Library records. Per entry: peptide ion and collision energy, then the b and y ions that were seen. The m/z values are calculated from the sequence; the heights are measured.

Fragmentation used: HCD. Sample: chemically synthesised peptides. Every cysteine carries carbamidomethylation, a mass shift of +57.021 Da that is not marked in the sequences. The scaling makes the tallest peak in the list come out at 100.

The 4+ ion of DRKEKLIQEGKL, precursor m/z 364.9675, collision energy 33
mz 385.730 abund 100.0 [b6^2]
mz 317.218 abund 46.5 [y3]
mz 329.188 abund 44.2 [b5^2]
mz 442.272 abund 44.2 [b7^2]
mz 132.102 abund 25.6 [y1]
mz 446.261 abund 23.3 [y4]
mz 260.197 abund 20.9 [y2]
mz 657.368 abund 20.9 [b5]
mz 400.230 abund 14.0 [b3]
mz 529.273 abund 14.0 [b4]
mz 272.135 abund 11.6 [b2]
mz 770.452 abund 9.3 [b6]
mz 265.140 abund 4.7 [b4^2]
mz 506.301 abund 4.7 [b8^2]
mz 574.320 abund 4.7 [y5]
mz 257.489 abund 2.3 [b6^3]
mz 295.184 abund 2.3 [b7^3]

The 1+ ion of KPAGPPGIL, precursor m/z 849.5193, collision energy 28
mz 496.313 abund 100.0 [y5]
mz 718.425 abund 60.0 [b8]
mz 553.334 abund 45.0 [y6]
mz 721.424 abund 43.0 [y8]
mz 451.266 abund 14.0 [b5]
mz 624.372 abund 8.0 [y7]
mz 605.341 abund 7.0 [b7]
mz 354.214 abund 6.0 [b4]
mz 297.192 abund 5.0 [b3]
mz 399.260 abund 4.0 [y4]

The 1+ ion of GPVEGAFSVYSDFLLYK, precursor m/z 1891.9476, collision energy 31
mz 1048.535 abund 100.0 [y8]
mz 683.413 abund 61.0 [y5]
mz 885.472 abund 60.0 [y7]
mz 1209.542 abund 53.0 [b12]
mz 511.251 abund 48.0 [b6]
mz 844.420 abund 45.0 [b9]
mz 798.440 abund 43.0 [y6]
mz 745.352 abund 40.0 [b8]
mz 1234.635 abund 36.0 [y10]
mz 536.344 abund 33.0 [y4]
mz 658.320 abund 33.0 [b7]
mz 1007.483 abund 33.0 [b10]
mz 1509.762 abund 32.0 [y13]
mz 1381.704 abund 27.0 [y11]
mz 1582.779 abund 26.0 [b15]

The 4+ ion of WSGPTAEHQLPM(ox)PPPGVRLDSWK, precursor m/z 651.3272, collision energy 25
mz 777.063 abund 100.0 [y21^3]
mz 626.346 abund 65.2 [y11^2]
mz 806.074 abund 63.8 [y22^3]
mz 748.390 abund 53.6 [y13^2]
mz 499.262 abund 46.4 [y13^3]
mz 758.056 abund 26.1 [y20^3]
mz 274.119 abund 21.7 [b2]
mz 692.023 abund 7.2 [y18^3]
mz 804.932 abund 7.2 [y14^2]
mz 1251.684 abund 7.2 [y11]
mz 420.224 abund 5.8 [y3]
mz 554.265 abund 5.8 [b10^2]
mz 625.330 abund 5.8 [y16^3]
mz 668.344 abund 5.8 [y17^3]
mz 699.864 abund 5.8 [y12^2]
mz 819.399 abund 5.8 [b22^3]
mz 1107.522 abund 5.8 [b10]
mz 147.113 abund 4.3 [y1]
mz 497.723 abund 4.3 [b9^2]
mz 577.819 abund 4.3 [y10^2]
mz 725.705 abund 4.3 [y19^3]
mz 937.491 abund 4.3 [y16^2]
mz 331.140 abund 2.9 [b3]
mz 417.900 abund 2.9 [y11^3]
mz 536.957 abund 2.9 [y14^3]
mz 676.309 abund 2.9 [b12^2]
mz 868.961 abund 2.9 [y15^2]
mz 1057.579 abund 1.4 [y9]
mz 1154.632 abund 1.4 [y10]

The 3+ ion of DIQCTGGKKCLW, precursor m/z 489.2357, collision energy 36
mz 205.097 abund 100.0 [y1]
mz 494.748 abund 100.0 [b9^2]
mz 555.265 abund 45.5 [y9^2]
mz 229.118 abund 36.4 [b2]
mz 318.181 abund 36.4 [y2]
mz 475.250 abund 36.4 [y8^2]
mz 606.307 abund 36.4 [y4]
mz 848.445 abund 36.4 [y7]
mz 949.492 abund 36.4 [y8]
mz 424.726 abund 27.3 [y7^2]
mz 619.294 abund 18.2 [y10^2]
mz 478.212 abund 9.1 [y3]
mz 791.423 abund 9.1 [y6]

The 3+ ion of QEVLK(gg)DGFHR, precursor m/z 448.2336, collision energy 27
mz 493.762 abund 100.0 [y7^2]
mz 437.220 abund 96.0 [y6^2]
mz 631.295 abund 91.0 [y5]
mz 516.268 abund 74.0 [y4]
mz 258.638 abund 49.0 [y4^2]
mz 543.296 abund 46.0 [y8^2]
mz 312.178 abund 36.0 [y2]
mz 175.119 abund 31.0 [y1]
mz 459.246 abund 24.0 [y3]
mz 316.151 abund 21.0 [y5^2]
mz 873.433 abund 15.0 [y6]
mz 258.108 abund 12.0 [b2]
mz 607.817 abund 9.0 [y9^2]
mz 156.593 abund 8.0 [y2^2]
mz 357.177 abund 6.0 [b3]
mz 584.791 abund 4.0 [b9^2]
mz 986.517 abund 3.0 [y7]

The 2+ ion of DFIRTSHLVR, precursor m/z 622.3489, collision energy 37
mz 175.119 abund 100.0 [y1]
mz 564.835 abund 100.0 [y9^2]
mz 712.410 abund 40.0 [y6]
mz 857.426 abund 38.0 [b7]
mz 263.103 abund 27.0 [b2]
mz 429.217 abund 24.0 [b7^2]
mz 970.510 abund 17.0 [b8]
mz 611.362 abund 16.0 [y5]
mz 720.367 abund 14.0 [b6]
mz 1069.579 abund 11.0 [b9]
mz 485.759 abund 10.0 [b8^2]
mz 274.187 abund 9.0 [y2]
mz 524.330 abund 9.0 [y4]
mz 434.759 abund 7.0 [y7^2]
mz 491.301 abund 7.0 [y8^2]
mz 532.288 abund 6.0 [b4]
mz 387.271 abund 5.0 [y3]
mz 535.293 abund 3.0 [b9^2]

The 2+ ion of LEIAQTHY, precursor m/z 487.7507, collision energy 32
mz 319.140 abund 100.0 [y2]
mz 619.283 abund 66.0 [y5]
mz 420.188 abund 53.0 [y3]
mz 861.410 abund 43.0 [y7]
mz 182.081 abund 18.0 [y1]
mz 548.246 abund 13.0 [y4]
mz 243.134 abund 11.0 [b2]
mz 356.218 abund 6.0 [b3]
mz 793.420 abund 3.0 [b7]

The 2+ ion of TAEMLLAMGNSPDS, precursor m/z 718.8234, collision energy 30
mz 318.130 abund 100.0 [y3]
mz 405.162 abund 28.0 [y4]
mz 302.135 abund 23.0 [b3]
mz 707.266 abund 22.0 [y7]
mz 546.259 abund 20.0 [b5]
mz 173.092 abund 16.0 [b2]
mz 778.304 abund 14.0 [y8]
mz 433.175 abund 12.0 [b4]
mz 730.380 abund 12.0 [b7]
mz 576.226 abund 10.0 [y6]
mz 659.343 abund 10.0 [b6]
mz 221.077 abund 5.0 [y2]
mz 891.388 abund 5.0 [y9]
mz 861.421 abund 4.0 [b8]
mz 106.050 abund 3.0 [y1]
mz 1119.517 abund 3.0 [b11]